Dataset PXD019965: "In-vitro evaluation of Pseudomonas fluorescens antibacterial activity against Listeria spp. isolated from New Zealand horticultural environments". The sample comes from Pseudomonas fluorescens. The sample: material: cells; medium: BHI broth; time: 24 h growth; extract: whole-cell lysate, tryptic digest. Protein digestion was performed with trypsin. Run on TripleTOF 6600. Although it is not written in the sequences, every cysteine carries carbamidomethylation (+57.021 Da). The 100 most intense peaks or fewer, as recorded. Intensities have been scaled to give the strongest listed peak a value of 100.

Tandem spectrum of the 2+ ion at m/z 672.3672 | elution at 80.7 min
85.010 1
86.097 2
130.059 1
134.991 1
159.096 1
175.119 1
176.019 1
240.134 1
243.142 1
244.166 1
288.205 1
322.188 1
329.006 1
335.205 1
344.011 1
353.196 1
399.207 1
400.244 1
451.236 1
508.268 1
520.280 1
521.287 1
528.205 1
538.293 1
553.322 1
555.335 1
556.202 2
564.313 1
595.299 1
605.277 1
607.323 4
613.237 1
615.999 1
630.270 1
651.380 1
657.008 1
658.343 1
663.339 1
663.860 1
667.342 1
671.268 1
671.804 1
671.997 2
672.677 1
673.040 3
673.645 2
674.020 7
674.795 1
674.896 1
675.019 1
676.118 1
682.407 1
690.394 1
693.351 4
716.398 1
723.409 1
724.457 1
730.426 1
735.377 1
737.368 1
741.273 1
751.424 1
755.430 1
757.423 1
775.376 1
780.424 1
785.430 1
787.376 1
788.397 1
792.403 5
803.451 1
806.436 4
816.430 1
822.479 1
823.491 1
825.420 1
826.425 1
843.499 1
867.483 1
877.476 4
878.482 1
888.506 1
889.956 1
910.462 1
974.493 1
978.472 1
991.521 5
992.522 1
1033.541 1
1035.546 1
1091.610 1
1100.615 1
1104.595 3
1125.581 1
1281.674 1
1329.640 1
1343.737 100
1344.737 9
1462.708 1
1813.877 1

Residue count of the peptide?
It has 11 residues.

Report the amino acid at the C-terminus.
That is arginine (R).

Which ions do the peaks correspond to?
L/I immonium	86.097
y1	175.119
b2	240.134
y2	322.188
b3-H2O	335.205
y3	451.236
b5-H2O	520.280
b5	538.293
y4	564.313
b6	651.380
precursor-NH3 2+	663.860
y5	693.351
b7	780.424
y6	806.436
y7	877.476
y7 13C	878.482
y8-NH3	974.493
y8	991.521
y8 13C	992.522
y9	1104.595

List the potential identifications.
(-17.03)-QKLNAIELEFR, probability 99%